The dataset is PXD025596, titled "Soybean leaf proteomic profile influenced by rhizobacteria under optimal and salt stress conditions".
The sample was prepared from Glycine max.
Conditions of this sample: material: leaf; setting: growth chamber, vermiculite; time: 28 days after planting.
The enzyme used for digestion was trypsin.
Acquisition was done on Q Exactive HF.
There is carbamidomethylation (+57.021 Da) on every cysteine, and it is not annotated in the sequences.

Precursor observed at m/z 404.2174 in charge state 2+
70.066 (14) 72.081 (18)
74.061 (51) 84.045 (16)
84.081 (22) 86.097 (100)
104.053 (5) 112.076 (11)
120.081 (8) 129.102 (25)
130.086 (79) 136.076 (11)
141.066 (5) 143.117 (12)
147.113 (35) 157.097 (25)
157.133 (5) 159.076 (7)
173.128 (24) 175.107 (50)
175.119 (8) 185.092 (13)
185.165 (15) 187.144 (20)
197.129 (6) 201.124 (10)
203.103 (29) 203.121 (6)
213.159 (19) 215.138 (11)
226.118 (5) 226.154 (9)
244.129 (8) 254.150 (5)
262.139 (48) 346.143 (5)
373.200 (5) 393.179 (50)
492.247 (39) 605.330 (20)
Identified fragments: 86.10 -> L/I immonium, 130.09 -> y1-NH3, 74.06 -> a1, 175.11 -> a2, 393.18 -> y3, 262.14 -> y2, 492.25 -> y4, 147.11 -> y1, 203.10 -> b2, 129.10 -> y1-H2O, 84.08 -> K-NH3 immonium, 605.33 -> y5, 187.14 -> internal TI-CO, 213.16 -> internal IV, 72.08 -> V immonium, 185.17 -> internal IV-CO, 185.09 -> b2-H2O, 215.14 -> internal TI, 244.13 -> y2-H2O, 197.13 -> internal TI-H2O, 346.14 -> internal VMD, 104.05 -> M immonium
Best match: TTIVMDK
Estimated probability: 99%
Elemental formula: C34H62N8O12S; Calculated monoisotopic mass: 806.4208 Da; Explained intensity: 78%; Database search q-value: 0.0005; Observed mass: 806.420 Da